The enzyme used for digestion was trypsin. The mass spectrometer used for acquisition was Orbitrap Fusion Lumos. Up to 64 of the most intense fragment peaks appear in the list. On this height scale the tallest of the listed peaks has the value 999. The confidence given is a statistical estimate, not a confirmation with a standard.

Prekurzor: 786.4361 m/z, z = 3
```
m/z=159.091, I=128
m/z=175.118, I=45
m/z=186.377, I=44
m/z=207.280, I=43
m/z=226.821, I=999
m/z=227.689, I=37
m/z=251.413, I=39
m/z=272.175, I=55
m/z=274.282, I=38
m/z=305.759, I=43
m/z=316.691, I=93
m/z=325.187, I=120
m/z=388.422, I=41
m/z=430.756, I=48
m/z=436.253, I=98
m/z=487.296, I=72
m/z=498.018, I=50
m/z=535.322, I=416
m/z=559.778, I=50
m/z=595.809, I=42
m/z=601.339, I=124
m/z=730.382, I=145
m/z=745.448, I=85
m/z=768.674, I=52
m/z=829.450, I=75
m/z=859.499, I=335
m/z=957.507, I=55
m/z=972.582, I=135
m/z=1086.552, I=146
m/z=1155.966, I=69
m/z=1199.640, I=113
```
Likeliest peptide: [TMTpro]-MVPLNIWLEQVEGQQLR
Estimated probability: 0.99
Runners-up: none found
Molecular formula: C100[13C]7H174N26[15N]2O29S | Share of listed intensity explained: 50% | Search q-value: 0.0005 | Measured neutral mass: 2356.286 Da | Order taken from the database: P3-N5, G13-L16
Peak identities: 535.322 b2+ | 859.499 b5+ | 1086.552 y9+ | 730.382 y6+ | 972.582 b6+ | 159.091 W immonium | 601.339 y5+ | 325.187 internal-PLN | 1199.640 y10+ | 436.253 b1+ | 829.450 y7+ | 957.507 y8+ | 175.118 y1+